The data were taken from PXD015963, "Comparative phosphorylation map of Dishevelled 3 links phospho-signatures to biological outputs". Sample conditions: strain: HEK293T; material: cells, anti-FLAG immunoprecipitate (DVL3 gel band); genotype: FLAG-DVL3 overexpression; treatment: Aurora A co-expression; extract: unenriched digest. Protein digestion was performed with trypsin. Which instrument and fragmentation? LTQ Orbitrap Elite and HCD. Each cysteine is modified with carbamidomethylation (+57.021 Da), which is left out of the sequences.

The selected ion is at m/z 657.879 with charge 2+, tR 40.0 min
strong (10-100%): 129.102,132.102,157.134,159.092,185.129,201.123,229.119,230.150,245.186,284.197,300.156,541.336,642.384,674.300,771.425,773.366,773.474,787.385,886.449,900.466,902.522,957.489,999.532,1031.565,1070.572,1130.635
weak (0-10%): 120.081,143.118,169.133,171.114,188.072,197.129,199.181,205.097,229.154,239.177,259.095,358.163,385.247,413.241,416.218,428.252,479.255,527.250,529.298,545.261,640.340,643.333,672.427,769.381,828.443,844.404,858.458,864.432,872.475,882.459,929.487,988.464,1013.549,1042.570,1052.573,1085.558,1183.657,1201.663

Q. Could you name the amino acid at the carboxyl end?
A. L/I, leucine or isoleucine.

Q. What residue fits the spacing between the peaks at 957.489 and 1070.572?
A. Observed difference: 113.083. Matching residue: leucine or isoleucine (L/I). Residue mass: 113.084.

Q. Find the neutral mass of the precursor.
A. By the relation M = (m/z − 1.00728) × 2, M is 1313.743 Da.

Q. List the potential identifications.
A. LAVEETKGELLL
Match confidence: high, 99%
Competing matches: nothing close

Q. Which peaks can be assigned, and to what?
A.
- b2, 185.129
- a2, 157.134
- b9, 957.489
- b10, 1070.572
- y9, 1031.565
- y1, 132.102
- y2, 245.186
- internal VE, 229.119
- y8, 902.522
- b3, 284.197
- internal VE-CO, 201.123
- y10, 1130.635
- y7, 773.474
- internal AVE, 300.156
- b7, 771.425
- internal TK, 230.150
- y6, 672.427
- b4, 413.241
- y11, 1201.663
- internal AV-CO, 143.118
- y9-H2O, 1013.549
- b8, 828.443
- internal AV, 171.114
- internal KGEL, 428.252
- internal EE, 259.095
- b10-H2O, 1052.573
- internal VEE, 358.163
- b11, 1183.657
- b6, 643.333
- a4, 385.247
- b9++, 479.255

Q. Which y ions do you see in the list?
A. y1, y2, y6, y7, y8, y9, y10 and y11.